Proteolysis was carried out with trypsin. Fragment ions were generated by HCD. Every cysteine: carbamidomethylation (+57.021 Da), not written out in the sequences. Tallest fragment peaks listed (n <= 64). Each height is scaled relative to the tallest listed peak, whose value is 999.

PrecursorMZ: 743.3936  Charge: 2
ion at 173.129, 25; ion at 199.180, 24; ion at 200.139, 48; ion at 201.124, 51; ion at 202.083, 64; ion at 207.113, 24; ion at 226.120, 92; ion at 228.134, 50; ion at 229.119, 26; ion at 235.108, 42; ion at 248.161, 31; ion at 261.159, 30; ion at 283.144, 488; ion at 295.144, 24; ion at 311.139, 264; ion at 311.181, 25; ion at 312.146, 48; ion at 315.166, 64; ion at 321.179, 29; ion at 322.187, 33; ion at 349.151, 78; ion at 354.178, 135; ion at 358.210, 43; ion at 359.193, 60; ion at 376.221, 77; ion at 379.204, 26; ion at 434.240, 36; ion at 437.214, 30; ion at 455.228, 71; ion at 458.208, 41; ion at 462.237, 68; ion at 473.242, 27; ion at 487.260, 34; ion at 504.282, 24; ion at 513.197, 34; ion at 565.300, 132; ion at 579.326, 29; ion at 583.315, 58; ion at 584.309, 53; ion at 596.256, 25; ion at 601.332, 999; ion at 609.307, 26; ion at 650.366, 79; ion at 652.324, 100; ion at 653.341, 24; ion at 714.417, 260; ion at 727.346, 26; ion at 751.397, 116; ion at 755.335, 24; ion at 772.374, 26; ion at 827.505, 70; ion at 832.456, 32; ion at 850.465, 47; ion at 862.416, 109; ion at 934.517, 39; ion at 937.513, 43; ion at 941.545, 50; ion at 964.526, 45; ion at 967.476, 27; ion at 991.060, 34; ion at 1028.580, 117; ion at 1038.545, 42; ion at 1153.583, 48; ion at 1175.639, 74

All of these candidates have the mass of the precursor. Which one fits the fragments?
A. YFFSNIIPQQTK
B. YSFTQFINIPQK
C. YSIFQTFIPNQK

A, i.e. YFFSNIIPQQTK.

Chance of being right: 99%
Ions assigned: 601.332 y5 | 283.144 a2 | 311.139 b2 | 714.417 y6 | 354.178 int(PQQ) | 1028.580 y9 | 226.120 int(PQ) | 349.151 int(FSN) | 376.221 y3 | 1175.639 y10 | 455.228 int(PQQT) | 827.505 y7 | 462.237 int(FSNI) | 315.166 int(SNI) | 202.083 int(SN) | 359.193 y3-17 | 583.315 y5-18 | 584.309 y5-17 | 941.545 y8 | 228.134 int(NI) | 200.139 int(NI-28) | 358.210 y3-18 | 235.108 int(FS) | 458.208 b3 | 487.260 y4-17 | 248.161 y2 | 579.326 y10-18^2+ | 772.374 b6 | 653.341 y11-17^2+ | 504.282 y4 | 207.113 int(FS-28) | 295.144 int(FF) | 755.335 b6-17
Looks chimeric with: ISHAGLALSNLDTSVVSPFSSK (3+, m/z 744.06): 201.124 b2 | 321.179 y3 | 565.300 y5 | 650.366 b7 | 751.397 y7 | 850.465 y8 | 964.526 b10 | 1038.545 y10 | 1153.583 y11